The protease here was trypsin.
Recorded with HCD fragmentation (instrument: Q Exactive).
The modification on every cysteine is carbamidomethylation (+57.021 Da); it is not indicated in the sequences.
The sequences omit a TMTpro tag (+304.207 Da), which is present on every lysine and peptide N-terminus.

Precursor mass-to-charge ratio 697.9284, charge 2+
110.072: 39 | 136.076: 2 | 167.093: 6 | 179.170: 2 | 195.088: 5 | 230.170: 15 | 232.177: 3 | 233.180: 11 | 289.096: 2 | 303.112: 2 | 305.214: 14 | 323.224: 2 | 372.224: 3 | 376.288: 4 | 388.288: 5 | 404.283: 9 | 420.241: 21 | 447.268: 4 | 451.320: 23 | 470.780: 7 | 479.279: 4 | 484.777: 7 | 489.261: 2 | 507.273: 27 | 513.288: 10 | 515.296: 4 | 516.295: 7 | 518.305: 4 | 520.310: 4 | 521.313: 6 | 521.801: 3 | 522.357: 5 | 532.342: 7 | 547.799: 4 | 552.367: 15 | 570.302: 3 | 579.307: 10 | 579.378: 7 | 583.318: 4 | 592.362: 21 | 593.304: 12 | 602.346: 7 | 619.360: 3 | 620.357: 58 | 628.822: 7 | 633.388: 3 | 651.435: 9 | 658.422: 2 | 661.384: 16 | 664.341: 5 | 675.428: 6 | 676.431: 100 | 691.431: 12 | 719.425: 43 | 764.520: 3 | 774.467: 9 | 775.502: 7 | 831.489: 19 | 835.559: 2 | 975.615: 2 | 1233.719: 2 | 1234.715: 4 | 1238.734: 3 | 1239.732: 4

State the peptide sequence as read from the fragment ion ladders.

The uncharged mass of the precursor at m/z 697.9284 (2+) is 1393.842 Da.

y series from the C-terminal end, starting value H2O + H+ (19.018):
y1 451.320: +432.302 = K(+304.21)
y2 522.357: +71.037 = A
y3 579.378: +57.021 = G
y4 676.431: +97.053 = P
y5 775.502: +99.071 = V
y7 975.615: +200.113 = possibly L/I + S, or T + V (order not shown)
Spacing between the final y ion and MH+: 419.23 = D with the terminal +304.21

b ions: N-terminus first, starting mass one proton (1.007):
b1 420.241: +419.234 = D with the terminal +304.21
b2 507.273: +87.032 = S
b3 620.357: +113.084 = L/I
b4 719.425: +99.068 = V

The peptide matched here is DSLVPGAK; its mass is calculated as 1393.843 Da. The ladders do not distinguish L from I.

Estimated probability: 0.99
Ions assigned: y1 451.320, y2 522.357, y3 579.378, y4 676.431, y5 775.502, y7 975.615, b1 420.241, b2 507.273, b3 620.357, b4 719.425, y4-H2O 658.422, b2-H2O 489.261, b3-H2O 602.346, a2 479.279, a3 592.362, a4 691.431, cleaved tag 305.214